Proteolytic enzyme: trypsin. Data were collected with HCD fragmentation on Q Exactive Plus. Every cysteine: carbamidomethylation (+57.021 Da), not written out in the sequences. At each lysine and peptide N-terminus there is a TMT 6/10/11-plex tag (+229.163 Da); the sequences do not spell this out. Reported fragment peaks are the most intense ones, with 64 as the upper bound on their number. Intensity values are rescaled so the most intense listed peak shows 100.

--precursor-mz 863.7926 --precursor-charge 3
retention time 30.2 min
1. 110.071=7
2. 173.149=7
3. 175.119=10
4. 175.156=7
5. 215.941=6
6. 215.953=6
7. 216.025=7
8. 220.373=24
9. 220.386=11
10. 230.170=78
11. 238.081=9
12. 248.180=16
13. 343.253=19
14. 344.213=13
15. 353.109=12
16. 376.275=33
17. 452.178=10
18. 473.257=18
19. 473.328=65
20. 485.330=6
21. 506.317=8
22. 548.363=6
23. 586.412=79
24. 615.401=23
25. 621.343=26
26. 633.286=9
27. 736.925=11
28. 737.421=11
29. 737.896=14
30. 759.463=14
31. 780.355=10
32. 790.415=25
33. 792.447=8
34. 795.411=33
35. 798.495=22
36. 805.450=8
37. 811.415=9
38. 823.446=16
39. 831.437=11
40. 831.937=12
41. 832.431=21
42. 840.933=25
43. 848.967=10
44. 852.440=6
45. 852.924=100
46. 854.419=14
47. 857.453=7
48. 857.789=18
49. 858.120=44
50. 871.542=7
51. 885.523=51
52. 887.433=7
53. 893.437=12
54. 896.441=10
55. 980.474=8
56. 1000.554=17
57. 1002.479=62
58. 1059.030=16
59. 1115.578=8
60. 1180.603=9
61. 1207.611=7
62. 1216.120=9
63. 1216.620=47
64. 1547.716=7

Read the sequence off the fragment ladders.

For precursor m/z 863.7926 and charge 3+: neutral mass 2588.356 Da.

y series, C-terminal residue first, counted from water plus a proton (19.018):
y1 376.275: +357.257 = K(+229.16)
y2 473.328: +97.053 = P
y3 586.412: +113.084 = L/I
y5 798.495: +212.083 = perhaps D + P (order unknown)
y6 885.523: +87.028 = S
y7 1000.554: +115.031 = D
y8 1115.578: +115.024 = D
Whole peptide (MH+) minus the last y ion: 1473.79 = an unresolved gap

b series, read from the N-terminus, beginning at a proton (1.007):
b1 344.213: +343.206 = N with the terminal +229.16
b2 473.257: +129.044 = E
b3 633.286: +160.029 = C(+57.02)
b4 780.355: +147.069 = F
b5 893.437: +113.082 = L/I
b6 980.474: +87.037 = S

Given the precursor mass, the b ion at 980.474 and the y ion at 1115.578 break bonds that are 494.32 apart: perhaps H + K(+229.16) (order unknown)

The steps fix NECFLS(494.32 Da)DDS(212.083 Da)LPK, where a mass stands for residues that they leave open. I and L are not distinguished.

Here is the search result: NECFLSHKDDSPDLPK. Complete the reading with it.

Gap 494.32 -> HK(tmt) (494.317)
Gap 212.083 -> PD (212.080)
Its calculated mass is 2588.351 Da, and the precursor gives 2588.356.

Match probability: 99%
What each peak is:
mz,ion
852.924,b10^2+
586.412,y3
230.170,cleaved tag
473.328,y2
1002.479,b13^2+
885.523,y6
858.120,parent-NH3^3+
376.275,y1
795.411,b9^2+
798.495,y5
857.789,parent-H2O^3+
473.257,b2
1000.554,y7
1059.030,b14^2+
737.896,b8^2+
344.213,b1
893.437,b5
737.421,y9^2+ isotope
736.925,y9^2+
780.355,b4
848.967,y11^2+
896.441,b11^2+
633.286,b3
1115.578,y8
805.450,y10^2+
980.474,b6
110.071,immonium H
887.433,b11-H2O^2+